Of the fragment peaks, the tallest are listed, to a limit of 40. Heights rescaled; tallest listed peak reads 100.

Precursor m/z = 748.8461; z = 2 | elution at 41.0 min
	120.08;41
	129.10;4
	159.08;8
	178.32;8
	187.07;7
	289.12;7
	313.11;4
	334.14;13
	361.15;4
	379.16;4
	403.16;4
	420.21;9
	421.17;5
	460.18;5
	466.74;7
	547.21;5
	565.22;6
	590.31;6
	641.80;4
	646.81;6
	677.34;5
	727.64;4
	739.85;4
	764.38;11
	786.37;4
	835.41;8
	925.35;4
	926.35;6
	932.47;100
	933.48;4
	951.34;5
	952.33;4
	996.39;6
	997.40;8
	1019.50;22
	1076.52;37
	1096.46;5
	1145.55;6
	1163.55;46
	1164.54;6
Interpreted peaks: F immonium = 120.08; y1-18 = 129.10; a2 = 159.08; b2 = 187.07; b3 = 334.14; int. FSGS = 379.16; b4-18 = 403.16; y4 = 420.21; b4 = 421.17; b5-18 = 460.18; y10^2+ = 466.74; b6-18 = 547.21; b6 = 565.22; y6 = 590.31; y14-18^2+ = 646.81; y7 = 677.34; precursor-18^2+ = 739.85; y8 = 764.38; y9 = 835.41; y10 = 932.47; y11 = 1019.50; y12 = 1076.52; y13-18 = 1145.55; y13 = 1163.55
Peptide: DAFSGSPASSGLSADK (99%)
Theoretical neutral mass: 1495.6791 Da | Precursor error: -0.9 ppm | Explained intensity: 82% | Backbone bonds with an ion: 10 of 15 | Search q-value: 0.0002 | Neutral mass: 1495.678 Da | Specificity: one end was not made by the enzyme | Order not shown by the fragments: D1-A2, G11-L12, S13-K16

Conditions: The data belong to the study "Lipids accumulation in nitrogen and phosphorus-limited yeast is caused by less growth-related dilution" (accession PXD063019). The study's record names Yarrowia lipolytica and Rhodotorula toruloides. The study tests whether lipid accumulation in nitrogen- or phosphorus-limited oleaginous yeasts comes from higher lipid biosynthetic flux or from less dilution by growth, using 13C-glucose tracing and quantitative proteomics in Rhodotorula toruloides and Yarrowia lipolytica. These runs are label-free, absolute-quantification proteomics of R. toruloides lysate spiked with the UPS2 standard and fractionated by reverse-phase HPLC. The sample: strain: IFO0880; material: cells; method: label-free data-dependent acquisition, Orbitrap Fusion Lumos. The sample was digested using trypsin. Fragmentation: HCD.